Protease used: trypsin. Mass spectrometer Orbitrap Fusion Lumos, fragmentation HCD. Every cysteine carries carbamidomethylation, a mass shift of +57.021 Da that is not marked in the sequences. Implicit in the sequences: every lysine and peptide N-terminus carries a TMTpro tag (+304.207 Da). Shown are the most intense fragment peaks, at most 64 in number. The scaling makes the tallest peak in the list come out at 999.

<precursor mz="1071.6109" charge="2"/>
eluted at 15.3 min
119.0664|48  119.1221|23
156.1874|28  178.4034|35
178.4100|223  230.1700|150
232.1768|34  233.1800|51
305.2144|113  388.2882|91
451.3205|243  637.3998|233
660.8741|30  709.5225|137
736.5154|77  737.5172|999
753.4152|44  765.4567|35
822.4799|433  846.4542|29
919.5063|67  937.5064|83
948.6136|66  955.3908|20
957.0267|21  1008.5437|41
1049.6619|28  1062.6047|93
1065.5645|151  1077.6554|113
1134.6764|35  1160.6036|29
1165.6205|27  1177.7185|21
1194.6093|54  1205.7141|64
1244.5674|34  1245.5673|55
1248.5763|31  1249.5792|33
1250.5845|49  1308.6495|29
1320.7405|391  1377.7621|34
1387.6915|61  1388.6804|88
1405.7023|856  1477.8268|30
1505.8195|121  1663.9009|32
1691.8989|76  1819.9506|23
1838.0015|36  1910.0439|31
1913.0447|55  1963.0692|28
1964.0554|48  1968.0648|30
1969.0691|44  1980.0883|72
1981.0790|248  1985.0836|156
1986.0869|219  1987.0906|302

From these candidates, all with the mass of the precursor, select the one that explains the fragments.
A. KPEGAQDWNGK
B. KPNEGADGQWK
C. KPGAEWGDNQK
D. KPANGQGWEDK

The answer is KPNEGADGQWK, option B. Counting the matched b and y ions gives 6 for A, 22 for B, 6 for C and 6 for D.

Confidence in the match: 99%
Ion assignments: [(305.2144, "cleaved tag"), (451.3205, "y1"), (637.3998, "y2"), (660.8741, "b7(2+)"), (709.5225, "a1"), (737.5172, "b1"), (753.4152, "b9(2+)"), (765.4567, "y3"), (822.4799, "y4"), (846.4542, "b10(2+)"), (937.5064, "y5"), (948.6136, "b3"), (1008.5437, "y6"), (1049.6619, "a4"), (1062.6047, "p-H2O(2+)"), (1065.5645, "y7"), (1077.6554, "b4"), (1134.6764, "b5"), (1177.7185, "a6"), (1194.6093, "y8"), (1205.7141, "b6"), (1308.6495, "y9"), (1320.7405, "b7"), (1377.7621, "b8"), (1387.6915, "y10-H2O"), (1388.6804, "y10-NH3"), (1405.7023, "y10"), (1477.8268, "a9"), (1505.8195, "b9"), (1663.9009, "a10"), (1691.8989, "b10")]